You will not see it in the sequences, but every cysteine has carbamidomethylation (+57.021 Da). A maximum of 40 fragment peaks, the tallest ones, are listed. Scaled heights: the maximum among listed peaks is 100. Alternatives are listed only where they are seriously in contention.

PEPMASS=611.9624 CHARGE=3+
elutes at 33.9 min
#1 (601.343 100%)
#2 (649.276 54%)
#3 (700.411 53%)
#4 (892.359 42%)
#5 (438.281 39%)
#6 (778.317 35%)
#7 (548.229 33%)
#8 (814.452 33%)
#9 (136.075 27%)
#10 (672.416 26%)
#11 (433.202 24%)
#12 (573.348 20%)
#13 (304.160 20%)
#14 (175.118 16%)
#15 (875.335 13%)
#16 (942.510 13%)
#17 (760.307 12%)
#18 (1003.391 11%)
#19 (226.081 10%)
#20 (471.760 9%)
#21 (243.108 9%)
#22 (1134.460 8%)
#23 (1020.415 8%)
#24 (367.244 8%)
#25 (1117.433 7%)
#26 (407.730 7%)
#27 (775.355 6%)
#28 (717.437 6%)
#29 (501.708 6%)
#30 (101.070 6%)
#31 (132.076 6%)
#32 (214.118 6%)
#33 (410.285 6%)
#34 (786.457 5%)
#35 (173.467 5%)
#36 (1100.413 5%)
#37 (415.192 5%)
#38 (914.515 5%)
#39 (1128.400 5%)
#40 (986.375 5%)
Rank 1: RPLAYVNQNETDEER
P(correct): 0.99
Mods: none
Chemical formula: C76H120N24O29
Monoisotopic mass: 1832.8653 Da
Share of listed intensity explained: 93%
Backbone bonds with an ion: 12 of 14
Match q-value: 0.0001
Organism: Labeo rohita
Residues whose order the peaks leave open: R1-L3
Fragment annotation:
immonium Q 101.070
immonium Y 136.075
y1 175.118
internal VN 214.118
internal NQ 243.108
y2 304.160
b3 367.244
b7^2 407.730
a4 410.285
y3-H2O 415.192
y3 433.202
b4 438.281
b8^2 471.760
y8-H2O^2 501.708
y4 548.229
a5 573.348
b5 601.343
y5 649.276
a6 672.416
b6 700.411
y6-H2O 760.307
y6 778.317
a7 786.457
b7 814.452
y7-NH3 875.335
y7 892.359
a8 914.515
b8 942.510
y8-NH3 1003.391
y8 1020.415
y9-NH3 1117.433
y9 1134.460

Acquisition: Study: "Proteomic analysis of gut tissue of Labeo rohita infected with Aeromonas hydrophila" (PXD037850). Material from Labeo rohita was analysed. Recorded for this sample: material: intestine tissue; treatment: vehicle (PBS injection); time: 48 hours post infection. Digestion was done with trypsin. Spectra were acquired by HCD fragmentation; the instrument was Orbitrap Fusion.